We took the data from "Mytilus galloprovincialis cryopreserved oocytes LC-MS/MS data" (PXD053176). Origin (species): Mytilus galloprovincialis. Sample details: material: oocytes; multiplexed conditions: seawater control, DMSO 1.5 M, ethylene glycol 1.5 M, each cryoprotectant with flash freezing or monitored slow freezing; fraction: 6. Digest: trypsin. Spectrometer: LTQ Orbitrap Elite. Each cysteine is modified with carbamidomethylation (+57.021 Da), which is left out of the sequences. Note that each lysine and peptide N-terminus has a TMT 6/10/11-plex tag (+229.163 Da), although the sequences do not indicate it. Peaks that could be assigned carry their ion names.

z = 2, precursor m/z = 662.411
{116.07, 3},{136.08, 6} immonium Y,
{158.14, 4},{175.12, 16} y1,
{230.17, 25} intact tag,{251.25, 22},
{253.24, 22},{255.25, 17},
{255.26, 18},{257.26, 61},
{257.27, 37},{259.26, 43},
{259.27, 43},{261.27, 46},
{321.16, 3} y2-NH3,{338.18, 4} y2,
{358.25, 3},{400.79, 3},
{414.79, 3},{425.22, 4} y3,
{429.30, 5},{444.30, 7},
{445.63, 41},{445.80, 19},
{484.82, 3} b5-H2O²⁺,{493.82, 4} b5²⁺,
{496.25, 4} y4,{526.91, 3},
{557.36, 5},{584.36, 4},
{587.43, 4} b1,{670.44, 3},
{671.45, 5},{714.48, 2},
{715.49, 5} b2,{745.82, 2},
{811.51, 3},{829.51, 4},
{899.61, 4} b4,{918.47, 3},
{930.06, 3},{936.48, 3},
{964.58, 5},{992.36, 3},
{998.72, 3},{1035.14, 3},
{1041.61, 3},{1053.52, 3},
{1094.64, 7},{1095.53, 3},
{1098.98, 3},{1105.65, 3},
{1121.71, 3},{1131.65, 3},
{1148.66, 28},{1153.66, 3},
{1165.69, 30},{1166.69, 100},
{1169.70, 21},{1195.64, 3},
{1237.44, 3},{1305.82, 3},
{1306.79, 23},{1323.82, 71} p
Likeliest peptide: KQIASYR, 0.90
Modified residues: only the fixed ones | Formula: C54[13C]8H104N14[15N]2O15 | Calculated mass: 1322.8076 Da | Matched intensity: 18% | Bond coverage: 6 of 6 | Precursor neutral mass: 1322.807 Da